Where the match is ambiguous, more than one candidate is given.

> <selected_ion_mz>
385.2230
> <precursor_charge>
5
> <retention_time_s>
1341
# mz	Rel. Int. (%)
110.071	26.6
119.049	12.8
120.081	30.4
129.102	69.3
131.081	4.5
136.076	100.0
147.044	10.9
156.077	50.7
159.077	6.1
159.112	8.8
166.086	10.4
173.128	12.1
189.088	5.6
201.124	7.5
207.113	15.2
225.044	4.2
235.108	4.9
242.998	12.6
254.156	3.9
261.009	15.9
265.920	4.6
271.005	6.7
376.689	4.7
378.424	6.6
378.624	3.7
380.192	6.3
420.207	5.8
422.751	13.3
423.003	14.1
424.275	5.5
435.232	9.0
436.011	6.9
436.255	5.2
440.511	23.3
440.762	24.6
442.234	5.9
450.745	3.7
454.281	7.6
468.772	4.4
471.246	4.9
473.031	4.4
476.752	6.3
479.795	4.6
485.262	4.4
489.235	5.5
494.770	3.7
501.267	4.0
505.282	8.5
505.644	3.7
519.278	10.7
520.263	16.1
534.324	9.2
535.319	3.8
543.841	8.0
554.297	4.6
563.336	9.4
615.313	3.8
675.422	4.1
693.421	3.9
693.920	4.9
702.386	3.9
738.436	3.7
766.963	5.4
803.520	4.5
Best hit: YASSKDAIKKKFTGIKH
Assignment confidence: 0.99
Close rivals: none in contention
Theoretical neutral mass: 1921.0785 Da; Mass error: +0.0 ppm; Precursor neutral mass: 1921.079 Da
Annotation:
156.077: y1 +H
454.281: y4 +GIK
702.386: y6 +FT
479.795: y8++ +KK
543.841: y9++ +K
424.275: y11+++ +AI
693.421: y12++ +D
534.324: y14+++ +SK
563.336: y15+++ +S
235.108: b2 +YA
207.113: a2
110.071: imm. H
120.081: imm. F
136.076: imm. Y
693.920: y12++ 13C

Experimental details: Species listed for the study: Escherichia coli and Homo sapiens. Recorded for this sample: strain: A549; material: cells. The workflow contained no protease digestion step. Instrument = Orbitrap Exploris 480; fragmentation = HCD.